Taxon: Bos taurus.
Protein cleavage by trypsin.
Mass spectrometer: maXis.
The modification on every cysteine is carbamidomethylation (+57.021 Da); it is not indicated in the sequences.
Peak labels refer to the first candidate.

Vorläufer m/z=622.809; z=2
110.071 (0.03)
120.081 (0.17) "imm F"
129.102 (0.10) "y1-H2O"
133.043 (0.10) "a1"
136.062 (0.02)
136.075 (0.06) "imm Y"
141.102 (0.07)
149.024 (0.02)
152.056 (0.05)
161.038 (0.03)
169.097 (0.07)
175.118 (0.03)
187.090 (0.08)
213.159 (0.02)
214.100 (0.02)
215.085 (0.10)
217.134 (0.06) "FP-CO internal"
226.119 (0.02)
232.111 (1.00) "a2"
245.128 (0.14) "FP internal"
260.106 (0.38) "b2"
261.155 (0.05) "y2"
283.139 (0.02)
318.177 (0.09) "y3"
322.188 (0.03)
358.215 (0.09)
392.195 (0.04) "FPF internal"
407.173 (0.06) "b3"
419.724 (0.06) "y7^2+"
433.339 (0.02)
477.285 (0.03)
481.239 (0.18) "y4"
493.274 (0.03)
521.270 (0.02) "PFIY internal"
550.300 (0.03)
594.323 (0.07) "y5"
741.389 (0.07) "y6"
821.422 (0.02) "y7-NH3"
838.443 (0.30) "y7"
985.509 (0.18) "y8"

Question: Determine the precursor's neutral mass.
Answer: Subtract 1.00728 from the m/z and multiply the result by 2: 1243.603 Da.

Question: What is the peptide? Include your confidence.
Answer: CVFPFIYGNK 99%

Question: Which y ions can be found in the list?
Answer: y2, y3, y4, y5, y6, y7 and y8.